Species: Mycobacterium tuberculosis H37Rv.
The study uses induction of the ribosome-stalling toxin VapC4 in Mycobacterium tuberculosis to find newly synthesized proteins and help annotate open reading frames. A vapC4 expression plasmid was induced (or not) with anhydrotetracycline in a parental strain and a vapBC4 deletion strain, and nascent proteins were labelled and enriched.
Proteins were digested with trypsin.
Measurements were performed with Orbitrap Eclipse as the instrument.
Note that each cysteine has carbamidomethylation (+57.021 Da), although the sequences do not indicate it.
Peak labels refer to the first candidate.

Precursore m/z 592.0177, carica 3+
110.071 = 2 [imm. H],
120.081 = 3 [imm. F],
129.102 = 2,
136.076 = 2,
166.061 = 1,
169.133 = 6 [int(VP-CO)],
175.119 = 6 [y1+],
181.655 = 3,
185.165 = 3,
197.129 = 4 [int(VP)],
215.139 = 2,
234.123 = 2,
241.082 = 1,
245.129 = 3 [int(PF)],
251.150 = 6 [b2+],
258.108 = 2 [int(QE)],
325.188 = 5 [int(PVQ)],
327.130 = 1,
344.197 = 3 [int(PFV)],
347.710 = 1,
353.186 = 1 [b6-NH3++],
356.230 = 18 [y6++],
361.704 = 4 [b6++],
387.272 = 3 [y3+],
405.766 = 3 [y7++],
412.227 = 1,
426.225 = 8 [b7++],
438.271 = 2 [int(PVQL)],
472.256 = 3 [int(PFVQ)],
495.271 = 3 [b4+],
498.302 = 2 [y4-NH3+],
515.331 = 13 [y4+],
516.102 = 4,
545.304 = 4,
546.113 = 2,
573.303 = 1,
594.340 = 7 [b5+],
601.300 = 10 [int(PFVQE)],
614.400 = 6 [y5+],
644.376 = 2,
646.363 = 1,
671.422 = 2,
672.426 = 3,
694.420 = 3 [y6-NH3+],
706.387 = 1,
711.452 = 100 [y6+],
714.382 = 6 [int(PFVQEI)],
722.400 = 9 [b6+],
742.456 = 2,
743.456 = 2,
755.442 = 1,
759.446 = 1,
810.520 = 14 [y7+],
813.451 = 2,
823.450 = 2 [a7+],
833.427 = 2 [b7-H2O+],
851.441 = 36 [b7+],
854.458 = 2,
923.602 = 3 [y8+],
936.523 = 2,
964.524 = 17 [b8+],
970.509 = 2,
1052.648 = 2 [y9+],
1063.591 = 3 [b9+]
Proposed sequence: IHPFVQEIVPVQLVR (confidence 99%)
Elemental formula: C84H136N22O20
Matched intensity: 86%
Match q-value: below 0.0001
Protein match: Neutral ceramidase (Rv0669c, O06769)
Residues: 391-405
Protein's organism: Mycobacterium tuberculosis
Measured neutral mass: 1773.031 Da
Stretches of unproven order: I1-H2, P3-F4, L13-V14